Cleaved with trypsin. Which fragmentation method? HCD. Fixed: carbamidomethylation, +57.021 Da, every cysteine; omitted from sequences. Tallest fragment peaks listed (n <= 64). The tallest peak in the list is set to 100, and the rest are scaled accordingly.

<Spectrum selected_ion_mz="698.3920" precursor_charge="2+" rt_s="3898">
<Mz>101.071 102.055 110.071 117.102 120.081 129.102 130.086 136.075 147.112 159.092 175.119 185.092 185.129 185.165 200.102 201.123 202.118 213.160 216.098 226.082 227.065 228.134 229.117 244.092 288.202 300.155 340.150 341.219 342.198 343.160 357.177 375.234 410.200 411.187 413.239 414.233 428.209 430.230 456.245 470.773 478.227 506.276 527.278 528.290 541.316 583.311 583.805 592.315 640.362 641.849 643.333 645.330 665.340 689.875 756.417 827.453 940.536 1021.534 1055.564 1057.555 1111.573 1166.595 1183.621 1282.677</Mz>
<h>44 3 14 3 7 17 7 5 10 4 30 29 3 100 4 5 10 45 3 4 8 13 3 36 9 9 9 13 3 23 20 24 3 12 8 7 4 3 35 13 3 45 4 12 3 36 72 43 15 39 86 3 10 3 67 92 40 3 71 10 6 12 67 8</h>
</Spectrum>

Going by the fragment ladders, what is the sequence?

The precursor's neutral mass is 1394.769 Da, given m/z 698.3920 and charge 2+.

y-ion series, C-terminus onward, starting at 19.018 (water plus a proton):
y1 175.119: +156.101 = R
y2 288.202: +113.083 = L/I
y3 375.234: +87.032 = S
y4 506.276: +131.042 = M
y5 643.333: +137.057 = H
y6 756.417: +113.084 = L/I
y7 827.453: +71.036 = A
y8 940.536: +113.083 = L/I
y9 1055.564: +115.028 = D
y10 1183.621: +128.057 = Q
Last y ion to whole peptide (MH+): 212.16 = a gap that could be L/I + V

b fragments, read from the N-terminus, starting with one proton (1.007):
b2 213.160: +212.153 = a gap that could be L/I + V
b3 341.219: +128.059 = Q
b4 456.245: +115.026 = D
b6 640.362: +184.117 = a gap that could be A + L/I

The steps fix <gap 212.153>QDLALHMSLR, where a mass stands for residues that they leave open. I and L are not distinguished.

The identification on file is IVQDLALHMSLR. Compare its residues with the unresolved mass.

IV accounts for the 212.153 gap (calc. 212.152).
Its calculated mass is 1394.770 Da, and the precursor gives 1394.769.

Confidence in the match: 0.99
Identified fragments:
* 101.071 = Q immonium
* 110.071 = H immonium
* 175.119 = y_1
* 185.129 = internal-LA
* 185.165 = a_2
* 201.123 = internal-SL
* 213.160 = b_2
* 216.098 = internal-QD-28
* 228.134 = internal-VQ
* 229.117 = internal-DL
* 244.092 = internal-QD
* 288.202 = y_2
* 300.155 = internal-DLA
* 341.219 = b_3
* 343.160 = internal-VQD
* 357.177 = internal-QDL
* 375.234 = y_3
* 413.239 = internal-DLAL
* 414.233 = y_7^2
* 456.245 = b_4
* 470.773 = y_8^2
* 506.276 = y_4
* 528.290 = y_9^2
* 583.311 = y_10-18^2
* 583.805 = y_10-17^2
* 592.315 = y_10^2
* 640.362 = b_6
* 641.849 = y_11^2
* 643.333 = y_5
* 689.875 = precursor-17^2
* 756.417 = y_6
* 827.453 = y_7
* 940.536 = y_8
* 1055.564 = y_9
* 1166.595 = y_10-17
* 1183.621 = y_10